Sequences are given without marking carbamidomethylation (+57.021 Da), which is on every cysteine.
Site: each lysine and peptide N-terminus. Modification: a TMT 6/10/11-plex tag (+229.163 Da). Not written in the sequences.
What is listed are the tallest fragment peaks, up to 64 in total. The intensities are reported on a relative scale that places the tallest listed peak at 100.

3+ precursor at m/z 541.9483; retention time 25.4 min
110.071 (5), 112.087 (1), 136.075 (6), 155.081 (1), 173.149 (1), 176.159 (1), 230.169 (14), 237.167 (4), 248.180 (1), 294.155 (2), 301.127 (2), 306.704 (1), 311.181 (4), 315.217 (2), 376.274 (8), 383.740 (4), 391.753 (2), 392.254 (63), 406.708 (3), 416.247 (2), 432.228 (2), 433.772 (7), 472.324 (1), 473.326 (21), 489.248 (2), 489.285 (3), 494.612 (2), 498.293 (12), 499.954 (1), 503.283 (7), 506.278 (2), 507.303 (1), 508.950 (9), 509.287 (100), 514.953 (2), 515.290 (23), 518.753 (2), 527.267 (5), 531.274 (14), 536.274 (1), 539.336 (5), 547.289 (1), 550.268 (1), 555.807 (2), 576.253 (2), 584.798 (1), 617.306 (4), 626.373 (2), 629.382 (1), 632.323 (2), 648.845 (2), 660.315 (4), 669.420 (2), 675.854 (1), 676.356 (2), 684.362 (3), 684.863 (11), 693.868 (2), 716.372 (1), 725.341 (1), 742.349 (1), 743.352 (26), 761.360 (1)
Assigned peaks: {"112.087": "Imm-R-NH3", "155.081": "internal-PG", "230.169": "whole tag", "237.167": "y2++", "306.704": "y3-NH3++", "311.181": "internal-PGR", "315.217": "y3++", "376.274": "y1", "383.740": "y5-NH3++", "392.254": "y5++", "416.247": "b1", "433.772": "y6-H3PO4++", "473.326": "y2", "498.293": "y7-H3PO4++", "503.283": "a2", "509.287": "precursor-H3PO4+++", "527.267": "b7-H3PO4++", "531.274": "b2", "536.274": "precursor-NH3+++", "555.807": "y8-H3PO4++", "576.253": "b7++", "632.323": "a3", "660.315": "b3", "669.420": "y4-NH3", "743.352": "b4-H3PO4"}
Peptide matches:
1) WDET[Phospho]PGRPK [0.99]
Mods: phosphorylation on T4 | Molecular formula: C64[13C]8H113N16[15N]2O22P | Intensity explained: 72% | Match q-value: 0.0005 | From protein: Splicing factor 3B subunit 1 (sf3b1, F1QQZ1) | Location: 244-252 | Organism: Danio rerio | Order taken from the database: P5-G6

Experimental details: organism=Danio rerio. Sample details: material: liver; extract: IMAC phosphopeptide enrichment; tmt mix: wild type and elovl6 knockout livers. The proteins were cleaved with trypsin. Mass spectrometer Q Exactive Plus, fragmentation HCD.